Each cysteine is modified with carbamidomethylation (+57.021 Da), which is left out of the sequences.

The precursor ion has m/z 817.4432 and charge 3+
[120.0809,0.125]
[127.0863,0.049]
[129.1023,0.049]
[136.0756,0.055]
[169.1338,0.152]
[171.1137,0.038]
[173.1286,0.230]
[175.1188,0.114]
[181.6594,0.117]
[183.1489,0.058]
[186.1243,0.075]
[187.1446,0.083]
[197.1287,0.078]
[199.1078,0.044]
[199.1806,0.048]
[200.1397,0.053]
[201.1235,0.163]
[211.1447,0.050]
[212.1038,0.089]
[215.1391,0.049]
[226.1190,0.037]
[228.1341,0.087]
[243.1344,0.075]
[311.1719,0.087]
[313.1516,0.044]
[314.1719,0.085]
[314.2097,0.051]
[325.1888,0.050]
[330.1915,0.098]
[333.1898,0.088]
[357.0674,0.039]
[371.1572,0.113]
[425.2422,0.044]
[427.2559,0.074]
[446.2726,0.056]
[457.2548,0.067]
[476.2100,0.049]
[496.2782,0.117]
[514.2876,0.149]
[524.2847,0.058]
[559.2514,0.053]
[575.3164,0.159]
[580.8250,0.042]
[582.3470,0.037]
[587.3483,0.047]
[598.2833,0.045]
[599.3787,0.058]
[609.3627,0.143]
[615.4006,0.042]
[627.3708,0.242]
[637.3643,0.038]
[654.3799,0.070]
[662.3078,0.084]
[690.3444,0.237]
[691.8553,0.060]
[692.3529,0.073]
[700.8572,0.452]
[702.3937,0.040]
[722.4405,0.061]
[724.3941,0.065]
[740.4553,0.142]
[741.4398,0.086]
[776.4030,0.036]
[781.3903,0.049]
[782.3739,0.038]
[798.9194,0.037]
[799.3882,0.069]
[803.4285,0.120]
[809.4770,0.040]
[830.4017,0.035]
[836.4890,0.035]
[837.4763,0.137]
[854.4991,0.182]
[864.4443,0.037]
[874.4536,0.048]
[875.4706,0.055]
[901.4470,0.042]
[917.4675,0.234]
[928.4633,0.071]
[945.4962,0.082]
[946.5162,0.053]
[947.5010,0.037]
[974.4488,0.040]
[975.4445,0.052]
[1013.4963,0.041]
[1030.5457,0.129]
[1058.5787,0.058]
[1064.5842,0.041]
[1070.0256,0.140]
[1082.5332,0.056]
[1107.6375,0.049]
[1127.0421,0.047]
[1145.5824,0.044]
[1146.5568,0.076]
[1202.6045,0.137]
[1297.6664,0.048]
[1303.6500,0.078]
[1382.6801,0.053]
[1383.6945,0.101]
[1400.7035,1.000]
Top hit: SLLEALLNPVPTGDLNLDEIASR
Match confidence: confident
PTMs: none | Chemical formula: C107H180N28O37 | Calculated monoisotopic mass: 2449.3064 Da | Bonds covered: 18 of 22 | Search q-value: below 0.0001 | Measured neutral mass: 2449.308 Da
Peak labels:
169.1338 internal PV-CO
171.1137 internal PT-CO
173.1286 a2
175.1188 y1
197.1287 internal PV
199.1078 internal PT
200.1397 internal LN-CO
201.1235 b2
212.1038 internal NP
215.1391 internal LE-CO
228.1341 internal LN
243.1344 internal LE
311.1719 internal NPV
314.1719 internal LEA
314.2097 b3
325.1888 internal LNP
333.1898 y3
371.1572 internal PTGD
425.2422 b4-H2O
427.2559 internal LLEA
446.2726 y4
496.2782 b5-H2O
514.2876 b5
575.3164 y5
598.2833 internal PTGDLN
599.3787 a6
609.3627 b6-H2O
627.3708 b6
690.3444 y6
691.8553 y13-H2O(2+)
692.3529 y13-H2O(2+)+i
700.8572 y13(2+)
722.4405 b7-H2O
740.4553 b7
798.9194 y15(2+)
803.4285 y7
836.4890 b8-H2O
837.4763 b8-NH3
854.4991 b8
917.4675 y8
1030.5457 y9
1145.5824 y10
1202.6045 y11
1303.6500 y12
1382.6801 y13-H2O
1400.7035 y13

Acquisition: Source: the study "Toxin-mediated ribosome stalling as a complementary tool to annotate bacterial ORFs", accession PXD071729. The sample was taken from Mycobacterium tuberculosis H37Rv. The sample was digested using trypsin. The experiment used Orbitrap Eclipse as its mass spectrometer.